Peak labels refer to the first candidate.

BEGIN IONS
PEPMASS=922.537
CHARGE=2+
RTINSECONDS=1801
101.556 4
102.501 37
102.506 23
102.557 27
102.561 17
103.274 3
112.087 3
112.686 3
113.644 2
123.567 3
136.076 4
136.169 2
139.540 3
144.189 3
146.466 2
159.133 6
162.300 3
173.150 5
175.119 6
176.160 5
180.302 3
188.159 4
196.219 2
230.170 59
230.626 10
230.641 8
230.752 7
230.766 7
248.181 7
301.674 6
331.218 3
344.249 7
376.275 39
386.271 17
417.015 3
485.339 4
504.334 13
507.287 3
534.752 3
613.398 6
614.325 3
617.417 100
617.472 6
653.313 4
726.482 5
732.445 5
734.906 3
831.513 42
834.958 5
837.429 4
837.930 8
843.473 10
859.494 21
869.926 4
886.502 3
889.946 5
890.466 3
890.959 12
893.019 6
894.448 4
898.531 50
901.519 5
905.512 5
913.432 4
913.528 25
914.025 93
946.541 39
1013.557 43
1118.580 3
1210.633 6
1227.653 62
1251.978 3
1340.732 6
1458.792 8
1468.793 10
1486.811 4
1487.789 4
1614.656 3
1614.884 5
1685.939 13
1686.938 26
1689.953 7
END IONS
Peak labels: 376.275 = y(1) +K(tmt) | 504.334 = y(2) +Q | 617.417 = y(3) +L | 732.445 = y(4) +D | 831.513 = y(5) +V | 946.541 = y(6) +D | 1118.580 = y(8) +GD | 1458.792 = y(11) +VQL | 386.271 = b(1) +(tmt)-R | 485.339 = b(2) +V | 613.398 = b(3) +Q | 726.482 = b(4) +L | 898.531 = b(6) +GD | 1013.557 = b(7) +D | 507.287 = b(7)^2 | 1227.653 = b(9) +VD | 614.325 = b(9)^2 | 1340.732 = b(10) +L | 1468.793 = b(11) +Q | 734.906 = b(11)^2 | 1210.633 = b(9)-NH3 | 913.528 = parent-H2O^2 | 914.025 = parent-NH3^2 | 112.087 = imm. R-NH3 | 230.170 = tag ion
Top hit: (tmt)-RVQLGDDVDLQK(tmt)
P(correct): 99%
Other contenders: none found
Modifications: a TMT 6/10/11-plex tag on the N-terminus and a TMT 6/10/11-plex tag on K12 | Molecular formula: C74[13C]8H140N20[15N]2O25 | Calculated monoisotopic mass: 1843.0569 Da | Backbone bonds with an ion: 10 of 11 | Organism: Oceanidesulfovibrio marinus | Neutral mass: 1843.059 Da

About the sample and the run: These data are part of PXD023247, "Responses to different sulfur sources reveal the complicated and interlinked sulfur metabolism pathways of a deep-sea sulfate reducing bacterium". This sample is of Oceanidesulfovibrio marinus origin. The sample: run type: fraction series; strain: CS1; material: cells. The sample was digested using trypsin. Setup: Q Exactive Plus, HCD.